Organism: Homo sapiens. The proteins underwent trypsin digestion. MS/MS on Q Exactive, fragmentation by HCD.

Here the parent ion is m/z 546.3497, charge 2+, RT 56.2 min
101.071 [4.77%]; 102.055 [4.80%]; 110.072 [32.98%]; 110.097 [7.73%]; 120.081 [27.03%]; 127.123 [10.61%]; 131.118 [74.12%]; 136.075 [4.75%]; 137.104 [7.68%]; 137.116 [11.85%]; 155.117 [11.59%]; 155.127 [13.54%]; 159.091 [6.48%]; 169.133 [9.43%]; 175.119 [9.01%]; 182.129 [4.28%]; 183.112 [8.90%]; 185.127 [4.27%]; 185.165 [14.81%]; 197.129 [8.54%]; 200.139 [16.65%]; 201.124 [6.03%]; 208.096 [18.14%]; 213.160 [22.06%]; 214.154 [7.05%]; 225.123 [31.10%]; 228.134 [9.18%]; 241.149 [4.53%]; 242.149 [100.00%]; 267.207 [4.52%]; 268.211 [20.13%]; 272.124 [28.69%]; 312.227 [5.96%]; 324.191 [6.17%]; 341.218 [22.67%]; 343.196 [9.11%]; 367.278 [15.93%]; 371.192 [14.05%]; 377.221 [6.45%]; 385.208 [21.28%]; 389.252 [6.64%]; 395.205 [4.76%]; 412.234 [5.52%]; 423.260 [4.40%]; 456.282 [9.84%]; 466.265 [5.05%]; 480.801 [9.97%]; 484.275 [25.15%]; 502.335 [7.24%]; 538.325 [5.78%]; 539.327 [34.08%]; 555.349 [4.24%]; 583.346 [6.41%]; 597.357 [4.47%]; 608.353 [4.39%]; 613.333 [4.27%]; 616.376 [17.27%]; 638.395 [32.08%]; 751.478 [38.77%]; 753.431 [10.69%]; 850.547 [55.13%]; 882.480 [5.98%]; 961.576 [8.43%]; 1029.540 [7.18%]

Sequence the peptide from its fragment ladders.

Since the precursor at m/z 546.3497 has charge 2+, its neutral mass is 1090.685 Da.

y ions in order from the C-terminus, measured from water plus a proton (19.018):
y1 155.127: +136.109 = K(+8.01)
y2 268.211: +113.084 = L/I
y3 367.278: +99.067 = V
y5 539.327: +172.049 = tentatively D + G, order unknown
y6 638.395: +99.068 = V
y7 751.478: +113.083 = L/I
y8 850.547: +99.069 = V
Subtract the last y ion from the whole peptide (MH+): 241.15 = tentatively L/I + Q, order unknown

Take a proton (1.007) as the start and read the b series from the N-terminus:
b2 242.149: +241.142 = tentatively L/I + Q, order unknown
b3 341.218: +99.069 = V

What the steps support is [241.142]VLV[172.049]VLK[Label:13C(6)15N(2)]; they leave the rest open. Read L as L or I.

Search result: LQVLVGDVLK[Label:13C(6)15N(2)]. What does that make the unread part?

LQ weighs 241.143, for the gap of 241.142.
GD weighs 172.048, for the gap of 172.049.
Total: 1090.684 Da calculated, 1090.685 Da from the precursor.

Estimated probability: 0.99
Peaks accounted for:
155.127: y1
268.211: y2
367.278: y3
539.327: y5
638.395: y6
751.478: y7
850.547: y8
242.149: b2
341.218: b3
137.116: y1-H2O
961.576: y9-NH3
480.801: y9-H2O++
225.123: b2-NH3
324.191: b3-NH3
214.154: a2
185.165: int. VL-CO
200.139: int. QV-CO
213.160: int. VL
228.134: int. QV
272.124: int. VGD
312.227: int. VLV
371.192: int. VGDV
385.208: int. LVGD
101.071: imm(Q)